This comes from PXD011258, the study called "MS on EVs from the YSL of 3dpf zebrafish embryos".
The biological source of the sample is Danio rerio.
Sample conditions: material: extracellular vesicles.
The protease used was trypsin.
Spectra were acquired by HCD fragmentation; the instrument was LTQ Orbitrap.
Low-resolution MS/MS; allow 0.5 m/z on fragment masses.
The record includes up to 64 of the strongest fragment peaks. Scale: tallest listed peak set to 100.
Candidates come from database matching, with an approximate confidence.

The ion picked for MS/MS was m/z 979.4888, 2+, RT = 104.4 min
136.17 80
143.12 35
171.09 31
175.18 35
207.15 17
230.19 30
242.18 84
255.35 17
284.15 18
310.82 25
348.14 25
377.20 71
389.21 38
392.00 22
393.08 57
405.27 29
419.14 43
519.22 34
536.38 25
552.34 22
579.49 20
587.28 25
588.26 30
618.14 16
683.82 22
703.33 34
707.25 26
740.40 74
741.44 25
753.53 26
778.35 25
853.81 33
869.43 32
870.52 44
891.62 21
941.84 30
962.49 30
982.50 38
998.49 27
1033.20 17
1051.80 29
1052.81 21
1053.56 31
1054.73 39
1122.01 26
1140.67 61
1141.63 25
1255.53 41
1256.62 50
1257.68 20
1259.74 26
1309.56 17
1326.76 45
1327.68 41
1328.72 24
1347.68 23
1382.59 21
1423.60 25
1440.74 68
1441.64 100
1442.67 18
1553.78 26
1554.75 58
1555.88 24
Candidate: AVAYINADSAIEGMYTLR 0.99
PTMs: none
Elemental formula: C86H136N22O28S
Theoretical neutral mass: 1956.9615 Da
Mass error: +0.8 ppm
Matched intensity: 46%
Bonds covered: 14 of 17
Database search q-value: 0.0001
From protein: Glutamate carboxypeptidase 2 (naalad2, Q7ZUD9)
Residues: 433-450
Species: Danio rerio
Precursor neutral mass: 1956.963 Da
Assigned peaks: immonium Y 136.17, a_2 143.12, b_2 171.09, y_1 175.18, b_3 242.18, a_4 377.20, y_3 389.21, b_4 405.27, y_4 552.34, b_7 703.33, y_6 740.40, y_6 isotope 741.44, y_7 869.43, y_8 982.50, y_9 1053.56, y_10 1140.67, y_10 isotope 1141.63, y_11 1255.53, y_12-NH3 1309.56, y_12 1326.76, y_12 isotope 1327.68, y_13-NH3 1423.60, y_13 1440.74, y_14 1553.78